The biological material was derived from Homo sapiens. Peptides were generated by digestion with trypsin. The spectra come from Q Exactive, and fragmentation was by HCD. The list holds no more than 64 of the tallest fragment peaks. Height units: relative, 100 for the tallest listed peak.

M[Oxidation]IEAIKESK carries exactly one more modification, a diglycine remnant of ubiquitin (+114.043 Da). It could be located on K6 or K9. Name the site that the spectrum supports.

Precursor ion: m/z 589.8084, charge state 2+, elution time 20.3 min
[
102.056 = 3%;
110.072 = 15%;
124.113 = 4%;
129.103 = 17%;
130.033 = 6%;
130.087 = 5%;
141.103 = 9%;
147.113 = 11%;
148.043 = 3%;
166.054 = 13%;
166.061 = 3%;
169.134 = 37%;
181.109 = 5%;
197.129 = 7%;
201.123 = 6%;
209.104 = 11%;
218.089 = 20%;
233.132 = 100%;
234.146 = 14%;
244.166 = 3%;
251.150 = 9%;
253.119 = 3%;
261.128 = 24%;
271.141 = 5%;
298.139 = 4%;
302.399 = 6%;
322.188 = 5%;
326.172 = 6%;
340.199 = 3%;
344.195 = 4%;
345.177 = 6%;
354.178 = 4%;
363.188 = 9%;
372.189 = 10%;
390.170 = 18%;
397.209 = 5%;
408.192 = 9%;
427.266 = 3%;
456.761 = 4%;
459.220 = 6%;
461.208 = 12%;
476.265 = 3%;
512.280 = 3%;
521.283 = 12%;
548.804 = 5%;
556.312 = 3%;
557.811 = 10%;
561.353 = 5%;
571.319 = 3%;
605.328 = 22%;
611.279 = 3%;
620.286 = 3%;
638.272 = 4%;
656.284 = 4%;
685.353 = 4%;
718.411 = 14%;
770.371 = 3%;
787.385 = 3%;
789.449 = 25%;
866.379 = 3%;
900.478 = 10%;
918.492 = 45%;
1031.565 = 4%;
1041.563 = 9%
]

y1 at 147.113, y2 at 234.146 and y3 at 363.188 can be explained by K6 but not by K9. The modification is assigned to K6: M[Oxidation]IEAIK[GG]ESK.

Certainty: 99%
Identified fragments: 233.132 a2, 918.492 y7, 789.449 y6, 261.128 b2, 605.328 y4, 390.170 b3, 129.103 y1-H2O, 234.146 y2, 718.411 y5, 461.208 b4, 147.113 y1, 900.478 y7-H2O, 557.811 prec-CH4SO(2+), 372.189 int. K[GG]E, 363.188 y3, 197.129 b2-CH4SO, 459.220 int. K[GG]ES, 345.177 y3-H2O, 326.172 b3-CH4SO, 397.209 b4-CH4SO, 130.087 y1-NH3, 354.178 int. K[GG]E-H2O, 344.195 int. K[GG]E-CO, 427.266 int. AIK[GG], 102.056 immonium E, 556.312 int. EAIK[GG]